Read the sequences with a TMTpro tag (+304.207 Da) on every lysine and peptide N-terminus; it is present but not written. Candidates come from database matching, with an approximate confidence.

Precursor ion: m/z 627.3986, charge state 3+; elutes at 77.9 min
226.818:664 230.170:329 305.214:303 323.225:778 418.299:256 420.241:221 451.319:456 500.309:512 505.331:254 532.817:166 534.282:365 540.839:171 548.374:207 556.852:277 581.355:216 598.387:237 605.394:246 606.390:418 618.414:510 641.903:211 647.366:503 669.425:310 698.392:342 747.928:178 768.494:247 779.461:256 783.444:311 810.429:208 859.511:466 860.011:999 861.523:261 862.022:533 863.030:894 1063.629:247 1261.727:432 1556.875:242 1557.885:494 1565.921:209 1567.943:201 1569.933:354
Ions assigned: 451.319 [y1], 598.387 [y2], 669.425 [y3], 768.494 [y4], 500.309 [b3++], 556.852 [b4++], 606.390 [b5++], 641.903 [b6++], 305.214 [intact tag]
Best hit: FKDIVAFK
Confidence: 99%
Competing matches: none found
Monoisotopic mass: 1879.1753 Da | Cleavages seen: 5 of 7 | Protein match: Heme biosynthesis (Bd3357, Q6MI22) | Protein positions: 6-13 | Species: Bdellovibrio bacteriovorus | Neutral mass: 1879.174 Da | Order taken from the database: F1-D3

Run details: Organism of origin: Bdellovibrio bacteriovorus HD100. Conditions of this sample: strain: HD100 and K-12 MG1655; material: cell pellet; genotype: wild type; medium: Ca/HEPES buffer. Digestion of the proteins employed trypsin. The instrument in this experiment was Orbitrap Fusion Lumos.